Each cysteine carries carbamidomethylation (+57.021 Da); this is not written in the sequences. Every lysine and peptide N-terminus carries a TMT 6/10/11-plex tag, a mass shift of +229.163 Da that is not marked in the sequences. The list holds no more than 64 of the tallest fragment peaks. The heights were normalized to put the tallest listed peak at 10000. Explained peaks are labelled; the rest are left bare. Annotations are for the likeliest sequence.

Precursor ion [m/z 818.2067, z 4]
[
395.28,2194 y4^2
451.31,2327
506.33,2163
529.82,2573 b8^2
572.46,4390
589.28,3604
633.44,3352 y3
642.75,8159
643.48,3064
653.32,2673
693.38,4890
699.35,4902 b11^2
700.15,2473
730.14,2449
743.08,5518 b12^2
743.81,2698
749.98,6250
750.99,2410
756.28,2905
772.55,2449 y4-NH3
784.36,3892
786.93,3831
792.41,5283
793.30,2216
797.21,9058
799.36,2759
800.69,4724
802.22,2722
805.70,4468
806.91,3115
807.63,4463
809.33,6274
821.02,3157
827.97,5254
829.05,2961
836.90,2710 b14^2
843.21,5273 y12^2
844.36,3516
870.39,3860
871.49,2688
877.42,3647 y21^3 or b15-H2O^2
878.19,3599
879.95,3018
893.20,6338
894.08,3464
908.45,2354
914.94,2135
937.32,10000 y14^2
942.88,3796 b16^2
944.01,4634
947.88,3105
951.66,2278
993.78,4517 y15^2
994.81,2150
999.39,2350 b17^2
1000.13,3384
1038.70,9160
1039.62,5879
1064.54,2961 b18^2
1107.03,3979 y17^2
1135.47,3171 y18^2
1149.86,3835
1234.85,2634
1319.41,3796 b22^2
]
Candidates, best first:
1) ARPSLCSGPELSTSVLLEQILRPCK: 99%
Mods: only the fixed ones
Mass error: -2.0 ppm
Share of listed intensity explained: 27%
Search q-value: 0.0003
Protein match: SH3 domain-binding protein 4 (SH3BP4, Q9P0V3)
Organism: Homo sapiens
Measured neutral mass: 3268.798 Da

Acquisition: The sample is from Homo sapiens. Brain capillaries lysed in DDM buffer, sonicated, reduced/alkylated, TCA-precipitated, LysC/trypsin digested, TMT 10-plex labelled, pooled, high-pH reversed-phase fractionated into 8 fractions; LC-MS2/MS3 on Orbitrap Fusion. Digestion enzyme: trypsin. Tandem mass spectra were obtained on Orbitrap Fusion by means of CID fragmentation. The fragment scans are low resolution (about ±0.5 m/z).